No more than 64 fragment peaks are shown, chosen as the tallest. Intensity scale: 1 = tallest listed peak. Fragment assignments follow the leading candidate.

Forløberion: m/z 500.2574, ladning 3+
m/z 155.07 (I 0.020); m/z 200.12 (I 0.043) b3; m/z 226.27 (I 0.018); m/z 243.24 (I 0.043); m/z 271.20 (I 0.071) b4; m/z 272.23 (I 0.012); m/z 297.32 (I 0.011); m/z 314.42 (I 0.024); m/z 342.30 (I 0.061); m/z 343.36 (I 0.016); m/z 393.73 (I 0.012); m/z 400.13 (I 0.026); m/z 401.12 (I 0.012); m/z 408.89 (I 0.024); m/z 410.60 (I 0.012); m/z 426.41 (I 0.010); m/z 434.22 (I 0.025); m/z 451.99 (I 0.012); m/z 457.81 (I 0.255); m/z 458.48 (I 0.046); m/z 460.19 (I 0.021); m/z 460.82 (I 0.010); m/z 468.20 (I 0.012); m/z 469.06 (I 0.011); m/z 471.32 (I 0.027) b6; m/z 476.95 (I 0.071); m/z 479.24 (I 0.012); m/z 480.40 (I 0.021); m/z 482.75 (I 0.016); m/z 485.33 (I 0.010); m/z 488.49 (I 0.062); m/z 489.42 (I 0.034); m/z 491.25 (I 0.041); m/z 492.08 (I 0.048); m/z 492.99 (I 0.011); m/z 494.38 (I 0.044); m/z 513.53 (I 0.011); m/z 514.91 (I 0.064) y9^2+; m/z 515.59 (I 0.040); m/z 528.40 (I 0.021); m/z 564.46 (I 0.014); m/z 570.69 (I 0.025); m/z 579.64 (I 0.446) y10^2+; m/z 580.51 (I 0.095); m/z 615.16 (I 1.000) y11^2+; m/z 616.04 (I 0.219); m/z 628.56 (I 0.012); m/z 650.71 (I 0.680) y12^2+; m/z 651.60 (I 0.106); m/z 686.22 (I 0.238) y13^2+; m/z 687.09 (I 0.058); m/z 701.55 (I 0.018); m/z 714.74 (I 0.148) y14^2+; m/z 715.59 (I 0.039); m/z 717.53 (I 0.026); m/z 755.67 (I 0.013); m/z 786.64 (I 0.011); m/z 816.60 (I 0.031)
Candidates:
#1 AGAAAEDDAVVEKPR | near certain, 99%
PTMs: none | Molecular formula: C62H103N19O24 | Calculated monoisotopic mass: 1497.7423 Da | Explained intensity: 60% | Bond coverage: 6 of 14

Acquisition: organism=Selaginella moellendorffii. The peptides come from proteins digested with trypsin. Spectra were acquired on Orbitrap Fusion Lumos. Low-resolution MS/MS; allow 0.5 m/z on fragment masses.